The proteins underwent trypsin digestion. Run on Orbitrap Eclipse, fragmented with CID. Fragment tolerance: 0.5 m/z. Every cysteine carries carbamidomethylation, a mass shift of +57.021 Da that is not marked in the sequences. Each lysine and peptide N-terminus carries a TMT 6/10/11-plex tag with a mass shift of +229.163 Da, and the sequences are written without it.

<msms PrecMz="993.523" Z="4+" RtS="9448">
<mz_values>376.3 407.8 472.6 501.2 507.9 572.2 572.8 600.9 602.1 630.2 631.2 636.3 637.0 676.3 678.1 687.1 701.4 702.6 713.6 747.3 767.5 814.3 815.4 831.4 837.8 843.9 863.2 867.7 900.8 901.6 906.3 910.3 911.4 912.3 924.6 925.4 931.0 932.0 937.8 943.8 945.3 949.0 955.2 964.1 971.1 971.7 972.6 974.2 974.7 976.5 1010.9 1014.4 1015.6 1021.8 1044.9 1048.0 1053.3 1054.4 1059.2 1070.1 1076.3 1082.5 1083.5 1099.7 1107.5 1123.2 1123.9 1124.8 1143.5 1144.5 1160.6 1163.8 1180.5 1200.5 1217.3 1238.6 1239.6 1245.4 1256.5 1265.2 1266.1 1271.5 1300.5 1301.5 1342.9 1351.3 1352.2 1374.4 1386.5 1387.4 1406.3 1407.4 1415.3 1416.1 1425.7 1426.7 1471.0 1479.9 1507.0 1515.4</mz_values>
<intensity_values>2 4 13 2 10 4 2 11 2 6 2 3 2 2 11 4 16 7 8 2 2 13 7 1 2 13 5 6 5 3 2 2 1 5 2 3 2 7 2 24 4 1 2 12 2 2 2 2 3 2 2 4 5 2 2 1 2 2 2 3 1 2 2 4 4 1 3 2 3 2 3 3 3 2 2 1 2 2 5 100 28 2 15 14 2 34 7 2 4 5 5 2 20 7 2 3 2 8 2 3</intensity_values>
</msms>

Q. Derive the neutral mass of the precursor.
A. Neutral mass = 4 × (m/z − 1.00728) = 3970.063 Da.

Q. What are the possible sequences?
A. EAAEAIEAEGATAPLTELLHSRNEGVATYAAAVLFR, 0.99

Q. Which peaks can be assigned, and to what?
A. 472.6: b7++; 507.9: b8++; 600.9: b10++; 630.2: b4; 631.2: b4 isotope; 701.4: b5; 747.3: y7; 814.3: b6; 815.4: b6 isotope; 910.3: y8; 911.4: y8 isotope; 925.4: b7-H2O; 943.8: y27+++; 964.1: b26+++; 1014.4: b8; 1082.5: y10; 1143.5: b9; 1144.5: b9 isotope; 1200.5: b10; 1265.2: y23++; 1300.5: y24++; 1415.3: y27++

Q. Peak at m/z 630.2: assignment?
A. Assignment for m/z 630.2: b4, i.e. the first 4 residues (EAAE), charge 1+.

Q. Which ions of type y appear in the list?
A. y7, y8, y10, y23, y24 and y27.